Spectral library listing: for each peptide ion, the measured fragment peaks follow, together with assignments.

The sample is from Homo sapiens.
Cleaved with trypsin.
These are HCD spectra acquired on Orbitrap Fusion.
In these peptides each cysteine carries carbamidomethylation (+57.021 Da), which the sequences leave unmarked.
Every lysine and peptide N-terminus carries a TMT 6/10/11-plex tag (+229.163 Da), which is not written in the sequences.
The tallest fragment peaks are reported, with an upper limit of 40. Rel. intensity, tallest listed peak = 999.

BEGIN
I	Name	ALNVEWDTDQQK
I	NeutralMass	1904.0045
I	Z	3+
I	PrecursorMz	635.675
    102.055 71 (immonium E)
    110.071 46
    159.092 389 (immonium W)
    173.460 48
    217.082 70 (int DT)
    230.170 258 (cleaved tag)
    244.093 39 (int DQ)
    248.181 115
    285.087 96
    301.207 55 (b(1))
    302.113 86 (int WD)
    307.695 49
    376.276 506 (y(1))
    377.238 40
    414.291 97 (b(2))
    487.308 87 (y(2)-17)
    490.322 55
    504.334 393 (y(2))
    528.334 411 (b(3))
    599.408 100 (a(4))
    615.367 218 (y(3)-17)
    627.404 417 (b(4))
    632.394 235 (y(3))
    728.451 94 (a(5))
    730.391 40 (y(4)-17)
    747.421 207 (y(4))
    755.444 47
    756.446 999 (b(5))
    829.489 77
    848.468 143 (y(5))
    874.011 44
    874.513 97
    914.530 40 (a(6))
    942.525 101 (b(6))
    945.485 57 (y(6)-18)
    946.477 43 (y(6)-17)
    963.496 124 (y(6))
    1057.552 190 (b(7))
    1149.575 44 (y(7))
    1273.627 47 (b(9))
END
How sure: 99%

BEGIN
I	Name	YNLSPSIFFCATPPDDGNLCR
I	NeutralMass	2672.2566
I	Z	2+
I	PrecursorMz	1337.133
    173.454 486
    173.464 220
    175.119 113 (y(1))
    230.170 504 (cleaved tag)
    335.149 63 (y(2))
    365.238 129 (a(1))
    393.233 280 (b(1))
    479.281 93 (a(2))
    507.276 526 (b(2))
    592.365 324 (a(3))
    619.298 999 (y(5))
    620.360 547 (b(3))
    679.398 155 (a(4))
    689.382 75 (b(4)-18)
    707.393 784 (b(4))
    734.325 544 (y(6))
    887.362 58
    891.479 174 (b(6))
    946.400 100 (y(8))
    959.555 55
    976.568 148 (a(7))
    983.423 65
    1004.563 248 (b(7))
    1026.428 204 (y(9)-17)
    1043.457 781 (y(9))
    1144.509 149 (y(10))
    1151.625 175 (b(8))
    1215.541 97 (y(11))
    1298.701 131 (b(9))
    1328.130 83 (precursor-18^2)
    1328.620 187 (precursor-17^2)
    1375.565 119 (y(12))
    1458.719 73 (b(10))
    1459.727 97 (b(10) iso1)
    1522.640 121 (y(13))
    1529.762 138 (b(11))
    1586.795 76
    1630.812 205 (b(12))
    1669.706 162 (y(14))
    1966.878 299 (y(17))
END
How sure: 99%